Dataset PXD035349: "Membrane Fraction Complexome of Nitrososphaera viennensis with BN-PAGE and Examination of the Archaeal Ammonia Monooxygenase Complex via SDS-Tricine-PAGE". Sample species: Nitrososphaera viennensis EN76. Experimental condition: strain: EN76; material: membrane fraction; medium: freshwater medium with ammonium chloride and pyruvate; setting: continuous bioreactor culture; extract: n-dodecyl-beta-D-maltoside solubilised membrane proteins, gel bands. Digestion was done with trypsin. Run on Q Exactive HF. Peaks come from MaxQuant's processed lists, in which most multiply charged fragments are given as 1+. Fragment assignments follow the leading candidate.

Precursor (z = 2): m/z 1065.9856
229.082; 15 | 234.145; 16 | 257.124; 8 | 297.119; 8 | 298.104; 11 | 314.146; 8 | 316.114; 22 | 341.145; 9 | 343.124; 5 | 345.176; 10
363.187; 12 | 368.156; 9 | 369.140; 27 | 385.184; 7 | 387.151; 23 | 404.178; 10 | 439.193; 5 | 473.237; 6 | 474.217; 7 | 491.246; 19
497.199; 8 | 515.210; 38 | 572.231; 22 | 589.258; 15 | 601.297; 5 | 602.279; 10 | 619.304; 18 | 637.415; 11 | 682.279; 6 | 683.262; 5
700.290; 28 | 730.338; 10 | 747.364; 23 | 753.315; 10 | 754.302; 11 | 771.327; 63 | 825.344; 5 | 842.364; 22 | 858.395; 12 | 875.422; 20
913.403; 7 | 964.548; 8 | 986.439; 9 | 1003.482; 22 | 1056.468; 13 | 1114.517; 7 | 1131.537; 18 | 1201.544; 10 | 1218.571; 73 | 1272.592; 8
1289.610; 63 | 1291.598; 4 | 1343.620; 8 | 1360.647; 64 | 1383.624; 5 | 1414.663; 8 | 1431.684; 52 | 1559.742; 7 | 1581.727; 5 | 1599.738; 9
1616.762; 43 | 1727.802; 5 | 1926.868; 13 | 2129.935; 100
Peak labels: 234.145 -> y2 +SK, 363.187 -> y3 +E, 491.246 -> y4 +Q, 619.304 -> y5 +Q, 747.364 -> y6 +Q, 875.422 -> y7 +Q, 1003.482 -> y8 +Q, 1131.537 -> y9 +Q, 1218.571 -> y10 +S, 1289.610 -> y11 +A, 1360.647 -> y12 +A, 1431.684 -> y13 +A, 1559.742 -> y14 +Q, 1616.762 -> y15 +G, 229.082 -> b2 +(+26)-SD, 316.114 -> b3 +S, 387.151 -> b4 +A, 515.210 -> b5 +Q, 572.231 -> b6 +G, 700.290 -> b7 +Q, 771.327 -> b8 +A, 842.364 -> b9 +A, 913.403 -> b10 +A, 345.176 -> y3-H2O, 473.237 -> y4-H2O, 474.217 -> y4-NH3, 601.297 -> y5-H2O, 602.279 -> y5-NH3, 730.338 -> y6-NH3, 858.395 -> y7-NH3, 1114.517 -> y9-NH3, 1201.544 -> y10-NH3, 1272.592 -> y11-NH3, 1343.620 -> y12-NH3, 1414.663 -> y13-NH3, 1599.738 -> y15-NH3, 1727.802 -> y16-NH3, 298.104 -> b3-H2O, 369.140 -> b4-H2O, 497.199 -> b5-H2O, 682.279 -> b7-H2O, 683.262 -> b7-NH3, 753.315 -> b8-H2O, 754.302 -> b8-NH3, 825.344 -> b9-NH3, 257.124 -> internal QQ, 314.146 -> internal QGQ, 385.184 -> internal QQQ
Plausible peptides:
1. (+26)-SDSAQGQAAASQQQQQQESK, 75%
Observed mass: 2129.957 Da